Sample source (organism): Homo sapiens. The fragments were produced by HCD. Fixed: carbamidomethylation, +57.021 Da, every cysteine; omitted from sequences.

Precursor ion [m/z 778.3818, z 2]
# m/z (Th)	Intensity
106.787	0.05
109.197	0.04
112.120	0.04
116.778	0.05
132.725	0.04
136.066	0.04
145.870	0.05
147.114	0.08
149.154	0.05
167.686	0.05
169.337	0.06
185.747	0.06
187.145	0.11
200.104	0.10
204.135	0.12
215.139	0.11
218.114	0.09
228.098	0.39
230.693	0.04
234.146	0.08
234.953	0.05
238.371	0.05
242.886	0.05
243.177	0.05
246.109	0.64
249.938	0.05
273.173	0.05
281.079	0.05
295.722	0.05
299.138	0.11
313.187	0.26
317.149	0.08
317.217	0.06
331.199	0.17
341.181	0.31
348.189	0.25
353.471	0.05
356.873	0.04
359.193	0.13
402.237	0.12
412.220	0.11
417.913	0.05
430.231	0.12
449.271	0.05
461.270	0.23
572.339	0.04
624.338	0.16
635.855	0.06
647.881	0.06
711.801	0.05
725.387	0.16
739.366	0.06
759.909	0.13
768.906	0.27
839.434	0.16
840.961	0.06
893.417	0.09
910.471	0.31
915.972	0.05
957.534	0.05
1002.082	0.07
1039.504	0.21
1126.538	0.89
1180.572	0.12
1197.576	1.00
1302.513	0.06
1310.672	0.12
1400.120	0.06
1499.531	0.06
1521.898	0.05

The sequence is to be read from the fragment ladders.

A neutral mass of 1554.749 Da follows from the precursor at m/z 778.3818 with charge 2+.

Reading from the C-terminal end, the y series starts at water plus a proton (19.018):
y1 147.114: +128.096 = K
y2 234.146: +87.032 = S
y3 348.189: +114.043 = N
y4 461.270: +113.081 = L/I
y5 624.338: +163.068 = Y
y6 725.387: +101.049 = T
y7 839.434: +114.047 = N
y8 910.471: +71.037 = A
y9 1039.504: +129.033 = E
y10 1126.538: +87.034 = S
y11 1197.576: +71.038 = A
y12 1310.672: +113.096 = L/I
Delta (MH+ - last y): 245.08 = a gap that may be M + N (this step gives no order)

In the b series, reading runs from the N-terminus and begins at a proton (1.007):
b(n) 246.109: +245.102 = a gap that may be M + N (this step gives no order)
b(n) 359.193: +113.084 = L/I
b(n) 430.231: +71.038 = A

From these steps alone: (245.102 Da)LASEANTYLNSK. Each L may be isoleucine.

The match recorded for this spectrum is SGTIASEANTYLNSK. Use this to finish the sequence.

SGT weighs 245.101, for the gap of 245.102.
The peptide's calculated mass is 1554.753 Da.

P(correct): 0.99
Peak annotations:
mz,ion
1197.58,y11
1126.54,y10
246.11,b3
228.10,b3-H2O
910.47,y8
341.18,b4-H2O
348.19,y3
461.27,y4
1039.50,y9
331.20,a4
624.34,y5
839.43,y7
725.39,y6
359.19,b4
1310.67,y12
402.24,a5
430.23,b5
215.14,int(TI)
187.15,int(TI-CO)
412.22,b5-H2O
218.11,a3
234.15,y2
147.11,y1